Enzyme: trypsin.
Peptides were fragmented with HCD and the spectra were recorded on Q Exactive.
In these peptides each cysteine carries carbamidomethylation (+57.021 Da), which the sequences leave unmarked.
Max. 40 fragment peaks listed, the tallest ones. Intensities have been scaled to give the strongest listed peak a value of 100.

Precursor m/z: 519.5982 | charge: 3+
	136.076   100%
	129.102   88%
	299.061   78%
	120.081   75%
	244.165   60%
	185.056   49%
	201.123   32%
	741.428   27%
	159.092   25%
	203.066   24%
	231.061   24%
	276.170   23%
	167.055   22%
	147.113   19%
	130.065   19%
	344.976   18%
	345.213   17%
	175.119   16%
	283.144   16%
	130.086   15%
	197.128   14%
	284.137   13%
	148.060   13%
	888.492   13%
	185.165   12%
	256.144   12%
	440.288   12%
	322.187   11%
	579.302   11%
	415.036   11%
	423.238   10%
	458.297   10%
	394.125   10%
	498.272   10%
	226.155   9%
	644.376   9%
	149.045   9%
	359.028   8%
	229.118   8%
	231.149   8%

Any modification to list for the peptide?
Nope.

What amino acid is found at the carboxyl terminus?
Lysine [K].

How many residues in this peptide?
A total of 12 residues.

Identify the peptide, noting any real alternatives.
DDYFKFPWLTPK
Conf.: almost certain
Other possibilities: n/a

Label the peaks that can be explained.
120.081 = imm F, 129.102 = y1-H2O, 130.086 = y1-NH3, 136.076 = imm Y, 147.113 = y1, 159.092 = imm W, 203.066 = a2, 226.155 = y2-H2O, 231.061 = b2, 244.165 = y2, 256.144 = int(PW-CO), 276.170 = int(FK), 284.137 = int(PW), 345.213 = y3, 394.125 = b3, 423.238 = int(FKF), 440.288 = y4-H2O, 458.297 = y4, 498.272 = int(PWLT), 644.376 = y5, 741.428 = y6, 888.492 = y7